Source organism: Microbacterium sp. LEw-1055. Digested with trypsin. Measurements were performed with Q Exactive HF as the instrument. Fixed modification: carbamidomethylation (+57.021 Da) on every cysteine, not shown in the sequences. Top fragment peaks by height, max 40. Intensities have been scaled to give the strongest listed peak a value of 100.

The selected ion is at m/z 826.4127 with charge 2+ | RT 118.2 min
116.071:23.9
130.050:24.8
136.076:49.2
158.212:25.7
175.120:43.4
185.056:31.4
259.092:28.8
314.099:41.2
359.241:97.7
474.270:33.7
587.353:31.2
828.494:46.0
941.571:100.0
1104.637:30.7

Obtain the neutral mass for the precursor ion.
(m/z − 1.00728) × 2 = 1650.811 Da.

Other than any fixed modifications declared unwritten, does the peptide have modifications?
No, nothing to report.

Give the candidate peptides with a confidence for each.
DSEESYLQLLDALR - 99%

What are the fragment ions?
136.076,immonium Y
175.120,y1
185.056,b2-H2O
259.092,int(EE)
314.099,b3-H2O
359.241,y3
474.270,y4
587.353,y5
828.494,y7
941.571,y8
1104.637,y9

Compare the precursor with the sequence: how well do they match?
Error +0.5 ppm vs. calculated m/z 826.4123.

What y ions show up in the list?
y1, y3, y4, y5, y7, y8 and y9.

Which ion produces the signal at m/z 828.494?
Identity of m/z 828.494: y7 - the last 7 residues (QLLDALR), charge 1+.